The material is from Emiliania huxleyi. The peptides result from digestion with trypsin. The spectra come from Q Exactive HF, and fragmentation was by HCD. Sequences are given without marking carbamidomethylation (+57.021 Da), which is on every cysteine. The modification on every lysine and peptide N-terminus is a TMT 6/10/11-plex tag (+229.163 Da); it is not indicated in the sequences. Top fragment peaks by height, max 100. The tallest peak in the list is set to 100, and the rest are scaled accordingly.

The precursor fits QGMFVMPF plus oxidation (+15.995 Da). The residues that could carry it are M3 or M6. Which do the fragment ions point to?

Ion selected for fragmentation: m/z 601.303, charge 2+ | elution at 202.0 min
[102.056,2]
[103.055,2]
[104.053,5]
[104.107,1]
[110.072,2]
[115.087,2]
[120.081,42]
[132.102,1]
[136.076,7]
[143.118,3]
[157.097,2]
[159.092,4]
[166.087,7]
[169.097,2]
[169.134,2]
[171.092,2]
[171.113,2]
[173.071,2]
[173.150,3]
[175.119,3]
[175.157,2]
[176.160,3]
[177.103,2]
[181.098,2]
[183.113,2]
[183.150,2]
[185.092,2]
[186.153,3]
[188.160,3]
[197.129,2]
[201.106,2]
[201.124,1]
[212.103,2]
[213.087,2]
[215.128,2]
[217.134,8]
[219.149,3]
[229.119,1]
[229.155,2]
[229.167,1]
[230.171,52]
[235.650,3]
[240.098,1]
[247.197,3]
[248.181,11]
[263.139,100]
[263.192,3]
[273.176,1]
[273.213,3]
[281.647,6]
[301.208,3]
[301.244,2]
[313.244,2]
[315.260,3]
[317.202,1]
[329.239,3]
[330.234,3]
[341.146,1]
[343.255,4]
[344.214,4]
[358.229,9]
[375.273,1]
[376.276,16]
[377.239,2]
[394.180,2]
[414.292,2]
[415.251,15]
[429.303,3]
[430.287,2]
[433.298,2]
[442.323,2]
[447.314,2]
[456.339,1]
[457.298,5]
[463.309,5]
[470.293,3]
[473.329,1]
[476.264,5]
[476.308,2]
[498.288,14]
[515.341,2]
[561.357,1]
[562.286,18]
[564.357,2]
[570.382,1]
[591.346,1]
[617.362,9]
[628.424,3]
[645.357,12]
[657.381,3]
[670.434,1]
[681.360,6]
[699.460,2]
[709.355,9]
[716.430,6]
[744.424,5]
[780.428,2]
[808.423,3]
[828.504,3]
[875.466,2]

With the modification at M3, the peptide reads QGM[Oxidation]FVMPF. The ion evidence from b3 at 562.286, b4 at 709.355 and b5 at 808.423 matches a modified M3 and not a modification on M6.

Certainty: near certain, 99%
Assignments: 104.053 immonium M, 120.081 immonium F, 166.087 y1, 230.171 whole tag, 263.139 y2, 330.234 a1, 358.229 b1, 394.180 y3, 415.251 b2, 498.288 b3-CH4SO, 562.286 b3, 645.357 b4-CH4SO, 681.360 a4, 709.355 b4, 744.424 b5-CH4SO, 780.428 a5, 808.423 b5, 875.466 b6-CH4SO